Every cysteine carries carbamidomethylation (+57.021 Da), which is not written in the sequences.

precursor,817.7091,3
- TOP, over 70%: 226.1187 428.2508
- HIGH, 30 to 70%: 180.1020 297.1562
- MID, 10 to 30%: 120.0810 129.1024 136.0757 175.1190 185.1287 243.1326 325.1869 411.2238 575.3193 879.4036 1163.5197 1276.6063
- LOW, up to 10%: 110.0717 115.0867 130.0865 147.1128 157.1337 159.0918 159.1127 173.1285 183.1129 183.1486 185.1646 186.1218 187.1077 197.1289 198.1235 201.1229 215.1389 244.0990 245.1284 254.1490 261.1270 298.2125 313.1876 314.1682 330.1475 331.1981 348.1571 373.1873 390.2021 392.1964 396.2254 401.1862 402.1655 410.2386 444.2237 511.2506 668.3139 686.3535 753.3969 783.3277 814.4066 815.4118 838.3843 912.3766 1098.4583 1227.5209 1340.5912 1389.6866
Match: ISANDDGKPINIDWEDFENMK
Confidence: probable, 90%
Next best: none close
Mods: none | Calculated mass: 2450.1060 Da | Share of listed intensity explained: 17% | Backbone bonds with an ion: 9 of 20 | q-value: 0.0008 | Precursor neutral mass: 2450.105 Da | Order taken from the database: I1-S2, A3-K8, P9-D13, N19-M20
Explained peaks: {"120.0810": "Imm-F", "129.1024": "y1-H2O", "130.0865": "y1-NH3", "147.1128": "y1", "159.0918": "Imm-W", "173.1285": "a2", "183.1129": "b2-H2O", "201.1229": "b2", "254.1490": "b3-H2O", "261.1270": "y4 2+", "392.1964": "y3", "401.1862": "b8 2+", "668.3139": "y5", "783.3277": "y6", "912.3766": "y7", "1098.4583": "y8"}

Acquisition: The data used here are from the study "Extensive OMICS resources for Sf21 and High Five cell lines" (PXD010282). The study covers Spodoptera frugiperda and Trichoplusia ni. Experimental condition: strain: Sf21; material: cells; extract: tryptic peptides, high pH reversed-phase prefractionated; method: MaxQuant Andromeda peak list, HCD FTMS. The digest was prepared with trypsin. Peaks come from MaxQuant's processed lists, in which most multiply charged fragments are given as 1+.